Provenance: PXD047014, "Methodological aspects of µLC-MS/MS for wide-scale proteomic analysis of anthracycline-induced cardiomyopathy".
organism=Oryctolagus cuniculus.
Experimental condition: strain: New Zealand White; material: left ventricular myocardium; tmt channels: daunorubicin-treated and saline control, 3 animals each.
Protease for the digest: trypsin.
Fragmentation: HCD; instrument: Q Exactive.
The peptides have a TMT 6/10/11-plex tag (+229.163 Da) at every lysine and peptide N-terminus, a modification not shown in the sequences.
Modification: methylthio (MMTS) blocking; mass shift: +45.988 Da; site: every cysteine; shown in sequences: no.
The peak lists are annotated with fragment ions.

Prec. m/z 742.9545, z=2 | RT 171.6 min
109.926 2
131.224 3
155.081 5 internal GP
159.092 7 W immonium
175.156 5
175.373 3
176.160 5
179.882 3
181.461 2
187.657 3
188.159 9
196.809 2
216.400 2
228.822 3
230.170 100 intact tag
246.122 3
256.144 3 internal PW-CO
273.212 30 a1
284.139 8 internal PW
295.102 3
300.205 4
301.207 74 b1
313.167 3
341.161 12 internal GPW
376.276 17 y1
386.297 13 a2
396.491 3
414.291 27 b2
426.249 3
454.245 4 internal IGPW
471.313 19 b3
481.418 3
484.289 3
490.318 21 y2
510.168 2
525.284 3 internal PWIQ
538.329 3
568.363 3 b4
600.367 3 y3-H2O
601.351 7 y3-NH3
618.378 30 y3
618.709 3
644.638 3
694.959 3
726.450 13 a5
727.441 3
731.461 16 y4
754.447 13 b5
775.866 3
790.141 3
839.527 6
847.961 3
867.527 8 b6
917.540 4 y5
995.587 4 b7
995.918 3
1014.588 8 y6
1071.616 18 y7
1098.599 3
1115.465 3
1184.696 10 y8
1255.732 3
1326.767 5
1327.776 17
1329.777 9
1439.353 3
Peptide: AIGPWIQNK
Estimated confidence: 99%
Chemical formula: C64[13C]8H115N15[15N]2O16; Theoretical neutral mass: 1483.8917 Da; Mass error: +1.9 ppm; Explained intensity: 77%; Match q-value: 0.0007; From protein: F-actin cross-linking protein (ACTN2, G1TEM1); Organism: Oryctolagus cuniculus; Observed mass: 1483.894 Da; Peptide ends: one end was not made by the enzyme